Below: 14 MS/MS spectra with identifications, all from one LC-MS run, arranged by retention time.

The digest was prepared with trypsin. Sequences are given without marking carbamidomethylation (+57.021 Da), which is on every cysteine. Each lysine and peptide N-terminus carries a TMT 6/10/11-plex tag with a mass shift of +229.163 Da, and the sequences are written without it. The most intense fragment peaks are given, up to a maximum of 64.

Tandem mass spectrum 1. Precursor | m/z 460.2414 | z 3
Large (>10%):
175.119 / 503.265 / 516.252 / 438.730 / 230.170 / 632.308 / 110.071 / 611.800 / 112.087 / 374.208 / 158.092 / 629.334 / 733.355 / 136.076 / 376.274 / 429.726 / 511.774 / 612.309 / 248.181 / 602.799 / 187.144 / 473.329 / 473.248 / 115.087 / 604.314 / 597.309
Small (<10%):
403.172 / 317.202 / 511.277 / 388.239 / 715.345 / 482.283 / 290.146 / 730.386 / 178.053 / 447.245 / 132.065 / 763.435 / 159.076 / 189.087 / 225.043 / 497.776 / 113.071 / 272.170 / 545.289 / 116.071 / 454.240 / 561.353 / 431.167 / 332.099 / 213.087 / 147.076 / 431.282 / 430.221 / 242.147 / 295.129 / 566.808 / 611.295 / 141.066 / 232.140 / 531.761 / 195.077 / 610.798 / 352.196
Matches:
1. SADETLSRDR	very strong, 99%
Mass error: -2.0 ppm
Backbone bonds with an ion: 7 of 9
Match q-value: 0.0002
Peak identities:
- 175.12: y(1)
- 503.27: b(3)
- 516.25: y(4)-NH3
- 438.73: y(7)^2
- 230.17: whole tag
- 632.31: b(4)
- 112.09: imm(R-NH3)
- 374.21: y(6)^2
- 158.09: y(1)-NH3
- 629.33: y(5)-NH3
- 733.36: b(5)
- 429.73: y(7)-H2O^2
- 602.80: b(9)^2
- 604.31: a(4)
- 317.20: b(1)
- 388.24: b(2)
- 715.35: b(5)-H2O
- 290.15: y(2)
- 730.39: y(6)-NH3
- 545.29: b(8)^2
- 454.24: precursor-H2O^3
- 430.22: y(7)-NH3^2
- 531.76: y(9)^2

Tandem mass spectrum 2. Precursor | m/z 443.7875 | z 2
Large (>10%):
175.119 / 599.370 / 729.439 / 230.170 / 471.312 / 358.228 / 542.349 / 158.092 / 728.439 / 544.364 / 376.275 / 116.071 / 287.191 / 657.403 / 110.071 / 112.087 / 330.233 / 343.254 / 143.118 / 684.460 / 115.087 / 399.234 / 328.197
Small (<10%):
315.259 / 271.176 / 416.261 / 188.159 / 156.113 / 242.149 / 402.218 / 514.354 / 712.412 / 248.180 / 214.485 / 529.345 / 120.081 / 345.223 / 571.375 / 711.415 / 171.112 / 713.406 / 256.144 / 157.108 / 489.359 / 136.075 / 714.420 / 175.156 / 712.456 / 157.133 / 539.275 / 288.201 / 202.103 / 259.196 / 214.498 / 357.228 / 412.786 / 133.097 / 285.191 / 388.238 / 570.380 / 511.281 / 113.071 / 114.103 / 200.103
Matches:
1. GAIAGLR	very strong, 98%
Mass error: +0.6 ppm
Backbone bonds with an ion: 6 of 6
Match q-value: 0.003
Peak identities:
- 175.12: y(1)
- 599.37: b(5)
- 230.17: whole tag
- 471.31: b(3)
- 358.23: b(2)
- 542.35: b(4)
- 158.09: y(1)-NH3
- 287.19: b(1)
- 112.09: imm(R-NH3)
- 330.23: a(2)
- 143.12: internal-GL-CO
- 684.46: a(6)
- 399.23: y(4)-NH3
- 328.20: y(3)-NH3
- 271.18: y(2)-NH3
- 416.26: y(4)
- 242.15: internal-IAG
- 514.35: a(4)
- 529.35: y(5)
- 345.22: y(3)
- 571.38: a(5)
- 171.11: internal-GL
- 157.11: y(1)-H2O
- 712.46: b(6)
- 288.20: y(2)
- 259.20: a(1)

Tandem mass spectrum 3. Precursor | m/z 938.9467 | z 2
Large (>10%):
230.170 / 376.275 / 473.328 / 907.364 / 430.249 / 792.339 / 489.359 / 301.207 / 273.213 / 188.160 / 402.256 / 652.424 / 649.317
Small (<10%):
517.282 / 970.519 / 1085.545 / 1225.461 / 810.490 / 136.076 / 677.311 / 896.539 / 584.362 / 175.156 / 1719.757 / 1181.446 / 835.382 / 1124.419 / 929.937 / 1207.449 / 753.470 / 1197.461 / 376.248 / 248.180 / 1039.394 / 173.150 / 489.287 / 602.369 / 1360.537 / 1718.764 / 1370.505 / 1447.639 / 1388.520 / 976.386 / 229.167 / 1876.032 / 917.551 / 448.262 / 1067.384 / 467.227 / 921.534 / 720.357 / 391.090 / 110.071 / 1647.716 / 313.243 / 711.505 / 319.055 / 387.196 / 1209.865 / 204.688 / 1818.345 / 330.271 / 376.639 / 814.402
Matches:
1. AESCDDCGTYLK	very strong, 99%
Mass error: +2.1 ppm
Backbone bonds with an ion: 11 of 11
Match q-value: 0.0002
Peak identities:
- 230.17: whole tag
- 376.28: y(1)
- 907.36: b(6)
- 430.25: b(2)
- 792.34: b(5)
- 489.36: y(2)
- 301.21: b(1)
- 273.21: a(1)
- 402.26: a(2)
- 652.42: y(3)
- 649.32: a(4)
- 517.28: b(3)
- 970.52: y(6)
- 1085.55: y(7)
- 1225.46: b(9)
- 810.49: y(5)
- 136.08: imm(Y)
- 677.31: b(4)
- 1124.42: b(8)
- 929.94: precursor-H2O^2
- 1207.45: b(9)-H2O
- 753.47: y(4)
- 1039.39: a(7)
- 489.29: a(3)
- 1360.54: a(10)
- 1370.51: b(10)-H2O
- 1447.64: y(10)
- 1388.52: b(10)
- 1067.38: b(7)
- 391.09: internal-CDD

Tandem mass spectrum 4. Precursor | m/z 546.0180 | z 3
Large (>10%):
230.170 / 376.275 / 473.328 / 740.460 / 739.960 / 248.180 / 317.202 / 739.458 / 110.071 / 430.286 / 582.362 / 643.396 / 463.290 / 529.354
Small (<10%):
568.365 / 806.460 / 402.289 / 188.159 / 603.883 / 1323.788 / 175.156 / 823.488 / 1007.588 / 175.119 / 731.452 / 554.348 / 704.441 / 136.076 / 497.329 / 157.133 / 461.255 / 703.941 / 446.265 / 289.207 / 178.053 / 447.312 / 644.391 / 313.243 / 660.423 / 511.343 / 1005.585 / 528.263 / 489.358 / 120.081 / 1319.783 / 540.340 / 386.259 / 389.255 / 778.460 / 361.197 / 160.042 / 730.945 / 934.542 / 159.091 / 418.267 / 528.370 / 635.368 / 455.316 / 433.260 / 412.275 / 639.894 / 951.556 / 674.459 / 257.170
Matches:
1. SIVNYKPK	very strong, 99%
Mass error: -0.4 ppm
Backbone bonds with an ion: 7 of 7
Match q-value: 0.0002
Species: Homo sapiens
Peak identities:
- 230.17: whole tag
- 376.28: y(1)
- 473.33: y(2)
- 317.20: b(1)
- 430.29: b(2)
- 582.36: b(6)^2
- 643.40: b(4)
- 529.35: b(3)
- 806.46: b(5)
- 402.29: a(2)
- 603.88: y(6)^2
- 554.35: y(5)^2
- 136.08: imm(Y)
- 497.33: y(4)^2
- 289.21: a(1)
- 660.42: y(7)^2
- 511.34: b(3)-H2O
- 540.34: precursor-NH3^3
- 778.46: a(5)
- 635.37: internal-NYK
- 455.32: y(2)-H2O
- 412.28: b(2)-H2O

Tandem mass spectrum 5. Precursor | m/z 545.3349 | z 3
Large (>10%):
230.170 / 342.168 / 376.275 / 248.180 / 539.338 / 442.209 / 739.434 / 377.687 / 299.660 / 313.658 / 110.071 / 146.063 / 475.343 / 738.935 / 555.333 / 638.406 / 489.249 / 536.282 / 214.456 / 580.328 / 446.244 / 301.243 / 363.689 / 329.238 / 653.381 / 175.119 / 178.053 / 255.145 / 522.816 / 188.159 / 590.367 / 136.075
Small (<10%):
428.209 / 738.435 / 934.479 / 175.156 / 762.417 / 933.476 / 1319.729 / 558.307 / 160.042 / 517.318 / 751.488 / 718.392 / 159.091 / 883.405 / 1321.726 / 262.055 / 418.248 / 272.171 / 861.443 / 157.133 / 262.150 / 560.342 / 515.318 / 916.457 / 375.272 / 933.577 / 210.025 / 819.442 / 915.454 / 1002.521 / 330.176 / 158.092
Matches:
1. VWKGDDVK	very strong, 99%
Mass error: +1.3 ppm
Backbone bonds with an ion: 6 of 7
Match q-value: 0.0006
Peak identities:
- 230.17: whole tag
- 376.28: y(1)
- 475.34: y(2)
- 580.33: b(6)^2
- 301.24: a(1)
- 329.24: b(1)
- 653.38: y(7)^2
- 522.82: b(5)^2
- 590.37: y(3)
- 762.42: y(5)
- 159.09: imm(W)
- 560.34: y(6)^2
- 515.32: b(2)

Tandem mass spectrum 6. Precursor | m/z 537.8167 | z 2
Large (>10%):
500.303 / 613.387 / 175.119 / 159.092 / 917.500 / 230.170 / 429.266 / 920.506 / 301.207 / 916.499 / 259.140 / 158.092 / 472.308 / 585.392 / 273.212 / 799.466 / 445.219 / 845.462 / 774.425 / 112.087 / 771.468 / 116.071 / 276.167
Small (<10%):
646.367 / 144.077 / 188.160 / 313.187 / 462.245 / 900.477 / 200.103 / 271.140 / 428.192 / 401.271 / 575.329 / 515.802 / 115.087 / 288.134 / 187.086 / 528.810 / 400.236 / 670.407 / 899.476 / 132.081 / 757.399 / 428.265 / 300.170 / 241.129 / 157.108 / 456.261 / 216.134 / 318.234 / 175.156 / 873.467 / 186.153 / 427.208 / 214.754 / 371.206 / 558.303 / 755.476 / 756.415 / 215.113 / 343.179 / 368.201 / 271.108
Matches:
1. AQALWTR	very strong, 99%
Mass error: +0.4 ppm
Backbone bonds with an ion: 6 of 6
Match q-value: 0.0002
Peak identities:
- 500.30: b(3)
- 613.39: b(4)
- 175.12: y(1)
- 159.09: imm(W)
- 230.17: whole tag
- 429.27: b(2)
- 301.21: b(1)
- 259.14: y(2)-NH3
- 158.09: y(1)-NH3
- 472.31: a(3)
- 585.39: a(4)
- 273.21: a(1)
- 799.47: b(5)
- 445.22: y(3)-NH3
- 774.43: y(6)
- 112.09: imm(R-NH3)
- 771.47: a(5)
- 276.17: y(2)
- 646.37: y(5)
- 313.19: internal-QAL
- 462.25: y(3)
- 200.10: internal-QA
- 401.27: a(2)
- 575.33: y(4)
- 288.13: internal-WT
- 528.81: precursor-H2O^2
- 757.40: y(6)-NH3
- 300.17: internal-LW
- 157.11: y(1)-H2O
- 371.21: internal-ALW
- 558.30: y(4)-NH3
- 756.42: y(6)-H2O

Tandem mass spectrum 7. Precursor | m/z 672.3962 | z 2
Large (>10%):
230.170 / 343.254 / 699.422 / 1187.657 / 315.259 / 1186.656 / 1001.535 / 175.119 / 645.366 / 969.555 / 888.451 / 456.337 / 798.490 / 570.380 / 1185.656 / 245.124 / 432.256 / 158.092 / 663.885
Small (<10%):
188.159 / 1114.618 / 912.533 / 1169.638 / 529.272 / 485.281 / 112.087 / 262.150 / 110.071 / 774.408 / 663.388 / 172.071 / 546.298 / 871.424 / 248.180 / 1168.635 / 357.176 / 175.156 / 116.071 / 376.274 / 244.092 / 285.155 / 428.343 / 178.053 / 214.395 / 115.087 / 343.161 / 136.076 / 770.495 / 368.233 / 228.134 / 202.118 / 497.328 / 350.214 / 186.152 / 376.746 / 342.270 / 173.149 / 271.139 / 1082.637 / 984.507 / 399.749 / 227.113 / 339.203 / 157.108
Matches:
1. IINEVNGISR	very strong, 99%
Mass error: +0.5 ppm
Backbone bonds with an ion: 9 of 9
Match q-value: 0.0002
Peak identities:
- 230.17: whole tag
- 343.25: b(1)
- 699.42: b(4)
- 315.26: a(1)
- 1001.54: y(9)
- 175.12: y(1)
- 645.37: y(6)
- 969.56: b(7)
- 888.45: y(8)
- 456.34: b(2)
- 798.49: b(5)
- 570.38: b(3)
- 245.12: y(2)-NH3
- 432.26: y(4)
- 158.09: y(1)-NH3
- 663.89: precursor-NH3^2
- 912.53: b(6)
- 529.27: y(5)-NH3
- 112.09: imm(R-NH3)
- 262.15: y(2)
- 774.41: y(7)
- 663.39: precursor-H2O^2
- 172.07: internal-NG
- 546.30: y(5)
- 871.42: y(8)-NH3
- 357.18: internal-INE
- 244.09: internal-NE
- 285.16: internal-NGI
- 428.34: a(2)
- 343.16: internal-NEV
- 770.50: a(5)
- 228.13: internal-IN
- 271.14: internal-VNG
- 1082.64: b(8)
- 984.51: y(9)-NH3
- 157.11: y(1)-H2O

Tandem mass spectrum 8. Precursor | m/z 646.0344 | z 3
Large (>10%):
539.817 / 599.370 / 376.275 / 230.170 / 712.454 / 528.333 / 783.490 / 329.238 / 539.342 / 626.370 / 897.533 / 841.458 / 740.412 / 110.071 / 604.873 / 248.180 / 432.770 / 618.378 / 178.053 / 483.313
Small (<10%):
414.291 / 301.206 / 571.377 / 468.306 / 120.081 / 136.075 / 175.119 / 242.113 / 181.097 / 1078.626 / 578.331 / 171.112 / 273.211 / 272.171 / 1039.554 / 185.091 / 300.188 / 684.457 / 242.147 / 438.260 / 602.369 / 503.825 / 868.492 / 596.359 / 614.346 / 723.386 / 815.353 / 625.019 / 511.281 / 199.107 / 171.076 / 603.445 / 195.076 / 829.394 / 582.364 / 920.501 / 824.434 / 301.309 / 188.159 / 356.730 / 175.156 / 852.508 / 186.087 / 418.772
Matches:
1. AINALANPTTNSYK	very strong, 99%
Mass error: -0.9 ppm
Backbone bonds with an ion: 12 of 13
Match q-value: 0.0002
Peak identities:
- 599.37: b(4)
- 376.28: y(1)
- 230.17: whole tag
- 712.45: b(5)
- 528.33: b(3)
- 783.49: b(6)
- 539.34: y(2)
- 626.37: y(3)
- 897.53: b(7)
- 841.46: y(5)
- 740.41: y(4)
- 414.29: b(2)
- 301.21: b(1)
- 571.38: a(4)
- 136.08: imm(Y)
- 181.10: internal-PT-H2O
- 171.11: internal-PT-CO
- 273.21: a(1)
- 1039.55: y(7)
- 684.46: a(5)
- 723.39: y(4)-NH3
- 511.28: y(7)-H2O^2
- 199.11: internal-PT
- 824.43: y(5)-NH3
- 186.09: internal-NA

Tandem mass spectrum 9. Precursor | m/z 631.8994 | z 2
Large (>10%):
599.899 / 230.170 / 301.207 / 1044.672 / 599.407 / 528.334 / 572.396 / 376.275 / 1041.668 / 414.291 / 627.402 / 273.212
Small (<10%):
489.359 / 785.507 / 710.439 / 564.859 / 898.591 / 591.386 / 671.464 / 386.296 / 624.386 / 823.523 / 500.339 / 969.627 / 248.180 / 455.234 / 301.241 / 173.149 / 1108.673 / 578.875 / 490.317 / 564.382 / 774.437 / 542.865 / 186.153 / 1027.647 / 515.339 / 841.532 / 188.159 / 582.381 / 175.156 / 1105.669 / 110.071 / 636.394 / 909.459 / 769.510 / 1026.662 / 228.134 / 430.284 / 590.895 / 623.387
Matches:
1. ALNVM[Oxidation]LK	very strong, 99%
Mass error: +0.7 ppm
Backbone bonds with an ion: 6 of 6
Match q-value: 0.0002
Peak identities:
- 599.90: precursor-CH4SO^2
- 230.17: whole tag
- 301.21: b(1)
- 599.41: a(4)
- 528.33: b(3)
- 572.40: y(3)-CH4SO
- 376.28: y(1)
- 414.29: b(2)
- 627.40: b(4)
- 273.21: a(1)
- 489.36: y(2)
- 785.51: y(5)-CH4SO
- 710.44: b(5)-CH4SO
- 898.59: y(6)-CH4SO
- 671.46: y(4)-CH4SO
- 386.30: a(2)
- 823.52: b(6)-CH4SO
- 500.34: a(3)
- 774.44: b(5)
- 636.39: y(3)
- 623.39: precursor-NH3^2

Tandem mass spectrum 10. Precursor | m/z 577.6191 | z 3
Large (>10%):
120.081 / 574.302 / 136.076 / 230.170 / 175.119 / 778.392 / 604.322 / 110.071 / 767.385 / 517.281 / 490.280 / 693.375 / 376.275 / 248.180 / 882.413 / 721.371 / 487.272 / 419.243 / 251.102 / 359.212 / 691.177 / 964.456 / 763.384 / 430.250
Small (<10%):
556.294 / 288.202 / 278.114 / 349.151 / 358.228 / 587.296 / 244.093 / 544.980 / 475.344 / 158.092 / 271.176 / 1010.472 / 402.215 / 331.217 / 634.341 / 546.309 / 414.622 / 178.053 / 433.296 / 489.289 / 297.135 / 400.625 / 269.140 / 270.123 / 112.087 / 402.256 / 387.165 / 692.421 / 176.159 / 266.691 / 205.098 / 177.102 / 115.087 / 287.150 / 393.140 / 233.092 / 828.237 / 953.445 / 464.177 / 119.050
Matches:
1. EASGFGADYNAMIR	very strong, 99%
Mass error: +3.4 ppm
Backbone bonds with an ion: 13 of 13
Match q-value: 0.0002
Peak identities:
- 120.08: imm(F)
- 574.30: b(4)
- 136.08: imm(Y)
- 230.17: whole tag
- 175.12: y(1)
- 778.39: b(6)
- 604.32: y(5)
- 767.39: y(6)
- 517.28: b(3)
- 490.28: y(4)
- 693.38: a(5)
- 882.41: y(7)
- 721.37: b(5)
- 419.24: y(3)
- 359.21: b(1)
- 964.46: b(8)
- 430.25: b(2)
- 556.29: b(4)-H2O
- 288.20: y(2)
- 278.11: internal-YN
- 349.15: internal-YNA
- 587.30: y(5)-NH3
- 244.09: internal-GAD
- 158.09: y(1)-NH3
- 271.18: y(2)-NH3
- 1010.47: y(9)
- 402.22: y(3)-NH3
- 331.22: a(1)
- 546.31: a(4)
- 489.29: a(3)
- 112.09: imm(R-NH3)
- 402.26: a(2)
- 205.10: internal-GF
- 177.10: internal-GF-CO
- 393.14: internal-DYN
- 953.45: y(8)
- 464.18: internal-ADYN

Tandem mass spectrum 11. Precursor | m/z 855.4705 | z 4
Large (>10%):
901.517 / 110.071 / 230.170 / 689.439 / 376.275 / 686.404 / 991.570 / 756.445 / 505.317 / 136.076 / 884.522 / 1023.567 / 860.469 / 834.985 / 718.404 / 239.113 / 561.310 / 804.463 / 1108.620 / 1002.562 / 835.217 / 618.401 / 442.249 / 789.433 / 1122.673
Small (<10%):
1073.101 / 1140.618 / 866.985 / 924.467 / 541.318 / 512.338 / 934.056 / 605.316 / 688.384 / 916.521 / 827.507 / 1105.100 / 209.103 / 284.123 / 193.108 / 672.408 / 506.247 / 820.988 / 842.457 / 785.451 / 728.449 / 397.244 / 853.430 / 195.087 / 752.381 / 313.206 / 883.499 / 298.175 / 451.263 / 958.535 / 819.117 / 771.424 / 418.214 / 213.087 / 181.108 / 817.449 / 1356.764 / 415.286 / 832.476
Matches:
1. M[Oxidation]EVFTAPGKPTVVVDYAHTPDALEK	very strong, 99%
Mass error: +1.9 ppm
Backbone bonds with an ion: 19 of 24
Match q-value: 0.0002
Peak identities:
- 901.52: y(6)
- 110.07: imm(H)
- 230.17: whole tag
- 689.44: y(4)
- 376.28: y(1)
- 505.32: y(2)
- 136.08: imm(Y)
- 1023.57: b(15)^2
- 860.47: b(6)-CH4SO
- 718.40: b(9)^2
- 239.11: internal-HT
- 561.31: y(8)-H2O^2
- 804.46: y(5)
- 1002.56: y(7)
- 618.40: y(3)
- 442.25: b(2)-CH4SO
- 789.43: b(5)-CH4SO
- 1140.62: b(17)^2
- 866.99: b(12)^2
- 924.47: b(6)
- 541.32: b(3)-CH4SO
- 512.34: internal-PGK
- 605.32: b(3)
- 688.38: b(4)-CH4SO
- 916.52: b(13)^2
- 1105.10: b(16)^2
- 209.10: internal-AH
- 284.12: internal-PDA
- 672.41: y(4)-NH3
- 506.25: b(2)
- 397.24: internal-PTVV
- 853.43: b(5)
- 752.38: b(4)
- 883.50: y(6)-H2O
- 298.18: internal-PTV
- 451.26: y(6)^2
- 213.09: internal-PD
- 181.11: internal-AH-CO
- 817.45: b(11)^2
- 415.29: internal-GK

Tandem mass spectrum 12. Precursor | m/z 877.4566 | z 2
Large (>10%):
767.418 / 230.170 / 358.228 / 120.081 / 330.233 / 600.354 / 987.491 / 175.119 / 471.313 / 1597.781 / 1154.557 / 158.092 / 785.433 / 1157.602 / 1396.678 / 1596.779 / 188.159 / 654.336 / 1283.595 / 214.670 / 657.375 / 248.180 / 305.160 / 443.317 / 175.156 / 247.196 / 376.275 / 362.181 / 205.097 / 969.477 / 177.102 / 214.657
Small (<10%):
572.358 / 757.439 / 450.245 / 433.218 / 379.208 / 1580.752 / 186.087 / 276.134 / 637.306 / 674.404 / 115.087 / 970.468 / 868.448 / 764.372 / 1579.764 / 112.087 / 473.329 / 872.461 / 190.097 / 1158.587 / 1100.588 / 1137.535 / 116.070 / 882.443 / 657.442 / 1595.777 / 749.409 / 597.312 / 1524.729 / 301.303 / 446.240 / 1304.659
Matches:
1. QLEGQSDLGFAGFR	very strong, 99%
Mass error: -0.7 ppm
Backbone bonds with an ion: 12 of 13
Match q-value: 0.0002
Peak identities:
- 767.42: y(7)
- 230.17: whole tag
- 358.23: b(1)
- 120.08: imm(F)
- 330.23: a(1)
- 600.35: b(3)
- 987.49: b(7)
- 175.12: y(1)
- 471.31: b(2)
- 1154.56: y(11)
- 158.09: y(1)-NH3
- 785.43: b(5)
- 1157.60: b(9)
- 1396.68: y(13)
- 654.34: y(6)
- 1283.60: y(12)
- 657.38: b(4)
- 305.16: y(2)-NH3
- 443.32: a(2)
- 362.18: y(3)-NH3
- 205.10: internal-GF
- 969.48: y(9)
- 177.10: internal-GF-CO
- 572.36: a(3)
- 757.44: a(5)
- 450.25: y(4)
- 433.22: y(4)-NH3
- 379.21: y(3)
- 186.09: internal-GQ
- 276.13: internal-GFA
- 637.31: y(6)-NH3
- 970.47: b(7)-NH3
- 868.45: precursor-H2O^2
- 112.09: imm(R-NH3)
- 872.46: b(6)
- 1137.54: y(11)-NH3
- 882.44: y(8)
- 597.31: y(5)
- 1304.66: b(10)

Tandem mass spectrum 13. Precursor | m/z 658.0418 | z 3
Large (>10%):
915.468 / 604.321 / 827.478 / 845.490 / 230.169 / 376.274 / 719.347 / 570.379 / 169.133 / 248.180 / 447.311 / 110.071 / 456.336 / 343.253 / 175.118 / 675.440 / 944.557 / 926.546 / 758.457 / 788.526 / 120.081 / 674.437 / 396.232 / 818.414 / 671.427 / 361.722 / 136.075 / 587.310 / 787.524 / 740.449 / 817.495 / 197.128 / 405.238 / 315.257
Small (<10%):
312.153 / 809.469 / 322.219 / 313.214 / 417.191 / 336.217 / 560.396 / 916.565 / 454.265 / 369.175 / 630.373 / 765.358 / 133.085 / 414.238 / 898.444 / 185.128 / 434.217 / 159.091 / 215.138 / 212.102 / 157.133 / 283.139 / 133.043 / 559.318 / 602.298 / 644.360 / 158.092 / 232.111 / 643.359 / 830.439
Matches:
1. ILNTSSVIPVDGLCVR	very strong, 99%
Mass error: +0.5 ppm
Backbone bonds with an ion: 13 of 15
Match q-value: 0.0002
Peak identities:
- 915.47: y(8)
- 604.32: y(5)
- 827.48: b(6)-H2O
- 845.49: b(6)
- 230.17: whole tag
- 719.35: y(6)
- 570.38: b(3)
- 169.13: internal-PV-CO
- 456.34: b(2)
- 343.25: b(1)
- 175.12: y(1)
- 944.56: b(7)
- 926.55: b(7)-H2O
- 758.46: b(5)
- 818.41: y(7)
- 671.43: b(4)
- 740.45: b(5)-H2O
- 817.50: a(6)
- 197.13: internal-PV
- 315.26: a(1)
- 312.15: internal-PVD
- 417.19: y(3)-NH3
- 916.57: a(7)
- 369.18: internal-PVDG
- 898.44: y(8)-NH3
- 434.22: y(3)
- 133.04: imm(C(cam))
- 158.09: y(1)-NH3

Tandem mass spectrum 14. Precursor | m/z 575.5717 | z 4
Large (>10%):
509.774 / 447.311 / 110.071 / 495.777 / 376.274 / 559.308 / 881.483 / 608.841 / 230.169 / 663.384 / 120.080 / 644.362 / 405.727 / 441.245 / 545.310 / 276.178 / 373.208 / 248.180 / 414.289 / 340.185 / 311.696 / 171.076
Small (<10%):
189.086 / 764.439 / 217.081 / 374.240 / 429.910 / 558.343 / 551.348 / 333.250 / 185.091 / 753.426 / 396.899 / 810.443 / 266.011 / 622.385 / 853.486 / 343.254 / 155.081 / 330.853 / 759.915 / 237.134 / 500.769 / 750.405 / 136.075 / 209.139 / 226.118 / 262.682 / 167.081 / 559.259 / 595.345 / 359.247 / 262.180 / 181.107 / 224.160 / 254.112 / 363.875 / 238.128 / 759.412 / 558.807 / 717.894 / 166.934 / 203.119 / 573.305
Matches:
1. LAHAMGAHVVAFTTSEAK	very strong, 99%
Mass error: +0.7 ppm
Backbone bonds with an ion: 16 of 17
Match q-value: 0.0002
Peak identities:
- 509.77: b(8)^2
- 447.31: y(2)
- 110.07: imm(H)
- 376.27: y(1)
- 559.31: b(9)^2
- 881.48: b(7)
- 608.84: b(10)^2
- 230.17: whole tag
- 663.38: y(4)
- 120.08: imm(F)
- 644.36: b(11)^2
- 405.73: b(6)^2
- 441.25: b(7)^2
- 276.18: b(3)^2
- 373.21: b(9)^3
- 414.29: b(2)
- 340.19: b(8)^3
- 311.70: b(4)^2
- 171.08: internal-TS-H2O
- 189.09: internal-TS
- 764.44: y(5)
- 217.08: internal-SE
- 429.91: b(11)^3
- 558.34: y(3)-H2O
- 551.35: b(3)
- 753.43: b(5)
- 810.44: b(6)
- 622.39: b(4)
- 853.49: a(7)
- 343.25: b(1)
- 759.92: b(13)-H2O^2 iso1
- 237.13: internal-HV
- 500.77: b(8)-H2O^2
- 209.14: internal-HV-CO
- 359.25: y(1)-NH3
- 224.16: y(2)^2
- 759.41: b(13)-H2O^2
- 717.89: b(12)^2